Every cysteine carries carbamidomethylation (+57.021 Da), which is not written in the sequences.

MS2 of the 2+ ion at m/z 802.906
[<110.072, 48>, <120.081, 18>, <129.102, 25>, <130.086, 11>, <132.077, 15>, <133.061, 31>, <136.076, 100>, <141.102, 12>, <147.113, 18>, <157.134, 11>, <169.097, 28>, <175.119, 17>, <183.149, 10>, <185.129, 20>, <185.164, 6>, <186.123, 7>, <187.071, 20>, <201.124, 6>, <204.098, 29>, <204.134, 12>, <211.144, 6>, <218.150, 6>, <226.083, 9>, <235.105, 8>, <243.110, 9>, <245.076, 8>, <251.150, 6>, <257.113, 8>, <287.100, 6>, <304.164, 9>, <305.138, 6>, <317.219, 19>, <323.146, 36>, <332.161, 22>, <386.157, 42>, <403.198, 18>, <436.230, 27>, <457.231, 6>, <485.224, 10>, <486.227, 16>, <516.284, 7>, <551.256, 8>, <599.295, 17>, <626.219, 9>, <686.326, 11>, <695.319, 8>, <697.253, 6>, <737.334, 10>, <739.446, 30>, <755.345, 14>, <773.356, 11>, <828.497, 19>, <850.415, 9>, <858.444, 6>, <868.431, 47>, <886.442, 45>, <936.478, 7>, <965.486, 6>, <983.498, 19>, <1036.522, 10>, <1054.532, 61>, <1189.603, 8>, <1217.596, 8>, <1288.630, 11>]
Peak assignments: 133.061 y1+ +N, 204.098 y2+ +A, 323.146 b3+ +ANH, 436.230 b4+ +I, 599.295 b5+ +Y, 686.326 b6+ +S, 773.356 b7+ +S, 886.442 b8+ +L, 983.498 b9+ +P, 1054.532 b10+ +A, 1217.596 b11+ +Y, 1288.630 b12+ +A, 187.071 y2-NH3+, 305.138 b3-H2O+, 755.345 b7-H2O+, 868.431 b8-H2O+, 965.486 b9-H2O+, 1036.522 b10-H2O+, 858.444 a8+, 1189.603 a11+, 141.102 internal-PA-CO, 157.134 internal-AL-CO, 169.097 internal-PA, 183.149 internal-LP-CO, 185.129 internal-AL, 201.124 internal-SL, 211.144 internal-LP, 251.150 internal-HI, 332.161 internal-PAY, 403.198 internal-PAYA, 516.284 internal-PAYAL, 110.072 H immonium, 136.076 Y immonium
Best hit: ANHIYSSLPAYALAN
Confidence: 0.99
Formula: C73H109N19O22
Theoretical neutral mass: 1603.7995 Da
Cleavages seen: 12 of 14
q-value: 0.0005
Source protein: Protoporphyrinogen oxidase (LOC118268471, A0A2H1WFD0)
Residues whose order the peaks leave open: A1-H3

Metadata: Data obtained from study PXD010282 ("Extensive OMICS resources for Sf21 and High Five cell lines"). Species in the dataset: Spodoptera frugiperda and Trichoplusia ni. Conditions of this sample: strain: Sf21; material: cells; extract: tryptic peptides, high pH reversed-phase prefractionated; method: MaxQuant Andromeda peak list, HCD FTMS. Enzyme: trypsin. Fragment m/z values are singly charged equivalents where a charge could be assigned, and as recorded otherwise.